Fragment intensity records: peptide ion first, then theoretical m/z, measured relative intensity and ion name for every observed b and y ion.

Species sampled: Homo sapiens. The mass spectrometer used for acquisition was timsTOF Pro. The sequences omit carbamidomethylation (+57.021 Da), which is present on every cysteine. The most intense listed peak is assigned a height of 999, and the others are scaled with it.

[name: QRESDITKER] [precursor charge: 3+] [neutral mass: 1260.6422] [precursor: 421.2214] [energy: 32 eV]
mz,Height,label
304.162,791,y2
414.210,518,b3
432.257,676,y3
533.304,654,y4
544.273,762,b9++
616.269,999,b5
830.400,417,b7
END

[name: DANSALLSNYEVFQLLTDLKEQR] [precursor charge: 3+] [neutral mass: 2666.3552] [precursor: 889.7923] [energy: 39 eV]
mz,Height,label
301.114,613,b3
303.178,865,y2
388.146,638,b4
432.220,537,y3
459.183,688,b5
558.325,176,y9++
572.267,319,b6
673.399,831,y5
685.352,537,b7
695.888,369,y11++
788.426,403,y6
809.944,839,y13++
889.474,999,y7
948.497,739,y15++
992.013,604,y16++
1002.558,839,y8
1048.555,453,y17++
1105.097,596,y18++
1140.615,839,y19++
1184.131,621,y20++
1241.153,655,y21++
1243.700,302,y10
1390.769,445,y11
END

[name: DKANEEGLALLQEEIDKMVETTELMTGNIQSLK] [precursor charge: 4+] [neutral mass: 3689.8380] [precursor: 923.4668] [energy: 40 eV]
mz,Height,label
759.436,853,y7
832.432,585,y15++
857.400,670,b8
860.484,378,y8
991.524,962,y9
1104.608,500,y10
1154.605,999,b11
1233.651,256,y11
1282.664,877,b12
END

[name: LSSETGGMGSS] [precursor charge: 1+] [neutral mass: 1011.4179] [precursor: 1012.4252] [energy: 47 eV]
mz,Height,label
250.103,999,y3
381.144,999,y4
417.198,679,b4
438.165,671,y5
495.187,531,y6
518.246,617,b5
575.267,359,b6
596.234,406,y7
632.289,445,b7
725.277,960,y8
763.329,890,b8
812.309,406,y9
820.351,460,b9
899.341,273,y10
907.383,304,b10
END

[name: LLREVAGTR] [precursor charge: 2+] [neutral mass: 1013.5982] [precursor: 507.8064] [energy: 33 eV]
mz,Height,label
333.188,628,y3
383.277,999,b3
512.319,485,b4
611.388,542,b5
632.336,999,y6
739.446,580,b7
788.437,523,y7
840.494,361,b8
END

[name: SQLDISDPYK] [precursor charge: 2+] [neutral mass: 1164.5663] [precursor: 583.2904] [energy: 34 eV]
mz,Height,label
216.098,305,b2
310.176,165,y2
407.229,999,y3
522.256,295,y4
609.288,325,y5
722.372,784,y6
837.399,335,y7
950.483,175,y8
END

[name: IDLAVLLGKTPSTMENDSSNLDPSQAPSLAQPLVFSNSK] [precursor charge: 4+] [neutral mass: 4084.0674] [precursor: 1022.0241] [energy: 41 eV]
mz,Height,label
342.202,563,b3
348.188,464,y3
413.239,760,b4
435.220,570,y4
446.250,767,y8++
510.280,556,y9++
512.308,999,b5
582.288,485,y5
625.392,612,b6
681.357,535,y6
694.383,394,y13++
738.476,176,b7
794.441,535,y7
795.497,584,b8
885.973,478,y17++
891.493,943,y8
1019.552,992,y9
1024.640,331,b10
1090.589,302,y10
1100.566,464,y21++
1158.075,338,b22++
1201.595,415,y23++
1387.758,77,y13
1597.798,408,b31++
END

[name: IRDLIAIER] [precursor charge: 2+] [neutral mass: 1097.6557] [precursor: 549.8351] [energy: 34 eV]
mz,Height,label
270.192,839,b2
417.246,709,y3
488.283,370,y4
601.367,649,y5
611.388,849,b5
682.425,609,b6
714.451,440,y6
795.509,999,b7
829.478,360,y7
924.551,789,b8
END

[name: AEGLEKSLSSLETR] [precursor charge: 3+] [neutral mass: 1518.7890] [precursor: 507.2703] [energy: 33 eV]
mz,Height,label
403.224,660,y7++
405.209,931,y3
501.759,838,b10++
605.325,863,y5
622.822,517,b12++
628.330,999,b6
1002.510,330,b10
1115.594,618,b11
END

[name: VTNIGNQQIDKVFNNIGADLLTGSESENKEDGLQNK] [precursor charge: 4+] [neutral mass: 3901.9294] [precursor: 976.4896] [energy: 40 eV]
mz,Height,label
428.250,726,b4
587.789,686,y10++
606.323,737,b11++
631.305,747,y11++
655.857,717,b12++
727.373,353,b7
729.391,515,b13++
843.434,777,b15++
874.919,949,y16++
899.976,767,b16++
928.487,636,b17++
1053.003,525,y20++
1109.545,596,y21++
1223.588,999,y23++
1297.122,575,y24++
1310.706,767,b12
1390.645,757,y12
END

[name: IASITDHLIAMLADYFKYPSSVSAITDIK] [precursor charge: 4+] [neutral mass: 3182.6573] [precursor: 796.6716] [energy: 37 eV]
mz,Height,label
272.160,598,b3
426.235,999,b8++
476.271,59,y4
518.295,920,b10++
559.309,861,y11++
583.816,453,b11++
589.356,453,y5
601.319,381,b6
640.358,414,b12++
660.393,440,y6
733.390,421,b14++
738.378,335,b7
747.425,473,y7
778.422,388,y14++
846.493,506,y8
851.462,453,b8
917.467,677,y16++
933.525,375,y9
952.986,579,y17++
964.546,394,b9
1009.528,427,y18++
1020.557,315,y10
1034.035,565,b18++
1035.583,164,b10
1075.048,579,y19++
1110.567,598,y20++
1117.610,605,y11
1166.624,210,b11
1167.109,309,y21++
1280.673,276,y12
1408.768,401,y13
1465.772,440,b14
END